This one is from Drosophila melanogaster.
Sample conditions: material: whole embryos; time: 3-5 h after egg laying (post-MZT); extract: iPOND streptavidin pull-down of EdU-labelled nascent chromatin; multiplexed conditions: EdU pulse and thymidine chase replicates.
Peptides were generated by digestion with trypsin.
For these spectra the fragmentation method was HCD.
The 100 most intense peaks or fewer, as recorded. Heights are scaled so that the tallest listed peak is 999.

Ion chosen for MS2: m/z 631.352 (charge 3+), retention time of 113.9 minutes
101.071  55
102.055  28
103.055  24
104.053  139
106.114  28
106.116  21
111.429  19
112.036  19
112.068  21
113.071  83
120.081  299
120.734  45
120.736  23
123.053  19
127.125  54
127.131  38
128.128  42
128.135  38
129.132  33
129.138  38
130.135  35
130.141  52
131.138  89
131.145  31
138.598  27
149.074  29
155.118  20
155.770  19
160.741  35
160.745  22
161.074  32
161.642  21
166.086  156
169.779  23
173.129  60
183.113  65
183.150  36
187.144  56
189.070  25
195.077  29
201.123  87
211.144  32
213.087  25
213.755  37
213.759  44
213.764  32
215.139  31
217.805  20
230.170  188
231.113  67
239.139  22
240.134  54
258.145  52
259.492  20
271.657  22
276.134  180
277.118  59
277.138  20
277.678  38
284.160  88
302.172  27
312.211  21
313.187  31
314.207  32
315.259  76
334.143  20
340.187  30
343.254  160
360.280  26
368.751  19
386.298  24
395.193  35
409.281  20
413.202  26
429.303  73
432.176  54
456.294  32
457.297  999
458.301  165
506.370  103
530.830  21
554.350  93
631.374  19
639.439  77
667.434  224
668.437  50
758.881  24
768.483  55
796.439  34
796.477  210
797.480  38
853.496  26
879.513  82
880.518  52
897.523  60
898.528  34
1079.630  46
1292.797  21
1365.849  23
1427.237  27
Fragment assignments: 166.086 [y_1]; 343.254 [b_1]; 457.297 [b_2]; 554.350 [b_3]; 667.434 [b_4]; 796.477 [b_5]; 897.523 [b_6]; 276.134 [y_2-H2O]; 277.118 [y_2-NH3]; 879.513 [b_6-H2O]; 1079.630 [b_8-H2O]; 315.259 [a_1]; 429.303 [a_2]; 639.439 [a_4]; 768.483 [a_5]; 161.074 [GM-CO internal]; 173.129 [LS-CO internal]; 183.113 [LS-H2O internal]; 183.150 [PL-CO internal]; 187.144 [TL-CO internal]; 189.070 [GM internal]; 201.123 [LS internal]; 211.144 [PL internal]; 215.139 [TL internal]; 240.134 [LSG-H2O internal]; 258.145 [LSG internal]; 284.160 [TLS-H2O internal]; 302.172 [TLS internal]; 314.207 [LSL internal]; 340.187 [PLE internal]; 101.071 [Imm-Q]; 102.055 [Imm-E]; 104.053 [Imm-M]; 120.081 [Imm-F]; 230.170 [tag ion]; 127.125 [reporter ion]; 127.131 [reporter ion]; 128.128 [reporter ion]; 128.135 [reporter ion]; 129.132 [reporter ion]; 129.138 [reporter ion]; 130.135 [reporter ion]; 130.141 [reporter ion]; 131.138 [reporter ion]; 131.145 [reporter ion]; 277.138 [y_2-H2O isotope]; 458.301 [b_2 isotope]; 668.437 [b_4 isotope]; 797.480 [b_5 isotope]; 880.518 [b_6-H2O isotope]; 898.528 [b_6 isotope]
Putative IDs:
* [+229.1629]-LNPLETLSLLSGMQF: very strong, 99%
PTMs: a TMT 6/10/11-plex tag on the N-terminus; Calculated mass: 1891.0328 Da; Matched intensity: 77%; Backbone bonds with an ion: 7 of 14; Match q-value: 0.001; Species: Drosophila melanogaster; Precursor neutral mass: 1891.034 Da; Cleavage: one end was not made by the enzyme; Order taken from the database: L7-Q14